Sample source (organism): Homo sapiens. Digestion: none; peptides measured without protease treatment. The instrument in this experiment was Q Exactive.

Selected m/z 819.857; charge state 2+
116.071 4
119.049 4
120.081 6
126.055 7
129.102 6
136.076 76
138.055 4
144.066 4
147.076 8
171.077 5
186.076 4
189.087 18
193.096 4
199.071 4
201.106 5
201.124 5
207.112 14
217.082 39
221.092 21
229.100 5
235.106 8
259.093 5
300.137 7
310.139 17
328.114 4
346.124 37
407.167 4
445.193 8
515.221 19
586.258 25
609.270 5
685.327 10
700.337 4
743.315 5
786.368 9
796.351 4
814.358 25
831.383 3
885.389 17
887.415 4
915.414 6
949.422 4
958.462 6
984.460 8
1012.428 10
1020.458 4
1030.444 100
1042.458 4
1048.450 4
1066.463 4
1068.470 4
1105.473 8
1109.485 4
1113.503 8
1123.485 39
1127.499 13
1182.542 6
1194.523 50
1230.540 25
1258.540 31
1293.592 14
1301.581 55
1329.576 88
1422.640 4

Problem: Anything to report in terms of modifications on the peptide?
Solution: No reportable modification.

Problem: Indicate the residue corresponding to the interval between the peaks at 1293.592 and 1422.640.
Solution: Gap of 129.048 observed, consistent with residue mass 129.043 for glutamate (E).

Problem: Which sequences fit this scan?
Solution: SEEVAGGREDPMAYGA
Reliability: confident

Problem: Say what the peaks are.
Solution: imm. Y at 136.076; y2 at 147.076; a2 at 189.087; int(YG-CO) at 193.096; b2-H2O at 199.071; int(PM-CO) at 201.106; int(AY-CO) at 207.112; b2 at 217.082; int(YG) at 221.092; int(PM) at 229.100; int(AY) at 235.106; int(EE) at 259.093; int(PMA) at 300.137; y3 at 310.139; b3-H2O at 328.114; b3 at 346.124; b4 at 445.193; y6 at 609.270; b8 at 786.368; b9 at 915.414; b10-H2O at 1012.428; b10 at 1030.444; y10-H2O at 1048.450; y10 at 1066.463; y11-H2O at 1105.473; b11-H2O at 1109.485; y11 at 1123.485; b11 at 1127.499; y12 at 1194.523; a12 at 1230.540; b12 at 1258.540; y13 at 1293.592; a13 at 1301.581; b13 at 1329.576; y14 at 1422.640

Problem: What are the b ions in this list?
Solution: b2, b3, b4, b8, b9, b10, b11, b12 and b13.

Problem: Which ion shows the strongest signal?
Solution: The peak at m/z 1030.444 is the ion b10, which here means the first 10 residues (SEEVAGGRED), charge 1+.

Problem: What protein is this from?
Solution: Ameloblastin (AMBN, Q9NP70), residues 262 to 277.